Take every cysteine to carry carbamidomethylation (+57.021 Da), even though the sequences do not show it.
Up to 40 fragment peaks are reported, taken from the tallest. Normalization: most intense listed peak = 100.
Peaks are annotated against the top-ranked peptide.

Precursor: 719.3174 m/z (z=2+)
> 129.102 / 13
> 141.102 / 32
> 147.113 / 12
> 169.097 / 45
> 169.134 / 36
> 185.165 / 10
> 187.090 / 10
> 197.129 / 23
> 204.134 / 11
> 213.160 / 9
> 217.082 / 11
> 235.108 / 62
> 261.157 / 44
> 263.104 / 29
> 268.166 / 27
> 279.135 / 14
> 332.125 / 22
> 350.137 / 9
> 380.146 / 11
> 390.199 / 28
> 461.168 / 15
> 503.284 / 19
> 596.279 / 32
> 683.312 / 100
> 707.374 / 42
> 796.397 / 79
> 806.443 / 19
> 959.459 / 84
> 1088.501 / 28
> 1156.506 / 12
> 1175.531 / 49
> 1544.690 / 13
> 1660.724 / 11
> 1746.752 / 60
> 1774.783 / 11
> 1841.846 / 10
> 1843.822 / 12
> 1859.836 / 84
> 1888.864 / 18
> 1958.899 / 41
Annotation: 217.082 [int. SE] | 235.108 [a2] | 263.104 [b2] | 332.125 [b3-H2O] | 350.137 [b3] | 380.146 [int. SEY] | 461.168 [b4-H2O] | 596.279 [y5] | 683.312 [y6] | 796.397 [y7] | 959.459 [y8] | 1088.501 [y9] | 1175.531 [y10]
Interpretation: DFSEYLSGNSYR [99%]
Modifications: none
Elemental formula: C63H88N16O23
Monoisotopic mass: 1436.6208 Da
Intensity explained: 44%

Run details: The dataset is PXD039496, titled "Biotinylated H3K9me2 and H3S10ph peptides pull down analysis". organism=Mus musculus. Conditions of this sample: strain: EGFP-SSC cell line; material: spermatogonial stem cell lysate; treatment: H3K9me2 peptide bait; time: 48 h differentiation co-culture; extract: biotin-streptavidin peptide pull-down, on-bead digest. The digesting enzyme was trypsin. Data acquired on Orbitrap Fusion Lumos. Fragment m/z values are singly charged equivalents where a charge could be assigned, and as recorded otherwise.